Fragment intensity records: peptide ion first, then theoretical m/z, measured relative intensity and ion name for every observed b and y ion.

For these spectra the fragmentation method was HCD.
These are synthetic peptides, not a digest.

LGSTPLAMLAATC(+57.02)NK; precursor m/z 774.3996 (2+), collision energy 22
147.113 4 y1
171.113 4 b2
258.145 5 b3
261.156 2 y2
359.193 26 b4
421.186 10 y3
456.245 2 b5
522.234 20 y4
569.329 7 b6
593.271 25 y5
595.307 63 y11 2+
640.366 11 b7
645.831 14 y12 2+
664.308 34 y6
689.347 6 y13 2+
717.858 5 y14 2+
771.407 10 b8
777.392 30 y7
884.491 8 b9
908.433 39 y8
955.528 8 b10
979.470 28 y9
1026.565 8 b11
1092.554 5 y10
1189.607 100 y11
1290.654 1 y12
1377.687 1 y13

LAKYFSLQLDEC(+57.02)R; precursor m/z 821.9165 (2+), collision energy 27
175.119 5 y1
185.128 4 b2
313.223 20 b3
335.150 16 y2
464.192 21 y3
476.287 53 b4
579.219 19 y4
623.355 30 b5
665.808 2 y10 2+
692.303 25 y5
710.387 10 b6
729.856 99 y11 2+
765.375 27 y12 2+
820.362 38 y6
823.471 11 b7
933.446 29 y7
951.530 8 b8
1020.478 72 y8
1064.614 5 b9
1167.546 100 y9
1179.641 9 b10
1308.683 3 b11
1330.610 85 y10
1458.705 6 y11

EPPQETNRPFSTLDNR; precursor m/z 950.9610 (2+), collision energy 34
175.119 8 y1
289.162 58 y2
517.273 2 y4
660.836 5 y11 2+
837.913 8 y14 2+
886.440 100 y15 2+
949.474 13 y8
1612.760 16 b14

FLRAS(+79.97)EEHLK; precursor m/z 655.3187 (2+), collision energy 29
147.113 8 y1
260.197 12 y2
397.256 5 y3
417.261 2 b3
525.724 16 b8 2+
526.298 4 y4
582.266 7 b9 2+
655.296 100 b5
913.382 7 b7
1050.440 5 b8

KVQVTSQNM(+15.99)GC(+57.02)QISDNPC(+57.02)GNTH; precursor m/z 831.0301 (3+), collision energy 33
129.066 2 y2 2+
156.077 33 y1
228.171 8 b2
257.124 18 y2
343.140 27 y6 2+
356.229 20 b3
371.167 10 y3
400.161 3 y7 2+
428.189 35 y4
443.243 8 b8 2+
455.298 38 b4
516.761 19 b9 2+
545.271 8 b10 2+
556.345 23 b5
557.733 1 y10 2+
588.219 19 y5
625.287 5 b11 2+
643.377 8 b6
685.272 100 y6
689.316 5 b12 2+
745.858 3 b13 2+
771.436 16 b7
799.315 26 y7
885.479 15 b8
914.342 16 y8
1001.374 56 y9
1032.514 6 b9
1089.536 6 b10
1114.458 15 y10
1242.517 2 y11
1249.566 5 b11
1377.625 3 b12

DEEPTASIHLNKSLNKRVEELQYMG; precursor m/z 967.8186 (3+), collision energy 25
207.080 3 y2
245.077 8 b2
370.143 3 y3
374.119 5 b3
967.508 100 b17 2+
1030.041 2 y17 2+
1130.099 2 y19 2+
1202.627 2 b21 2+
1264.668 9 y22 2+
1266.656 4 b22 2+
1348.188 2 b23 2+

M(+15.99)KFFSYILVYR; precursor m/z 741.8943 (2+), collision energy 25
276.138 71 b2
338.182 14 y2
423.206 57 b3
437.251 14 y3
550.335 14 y4
570.274 14 b4
663.419 14 y5
668.377 7 y10 2+
826.482 21 y6
913.514 43 y7
1060.583 86 y8
1207.651 100 y9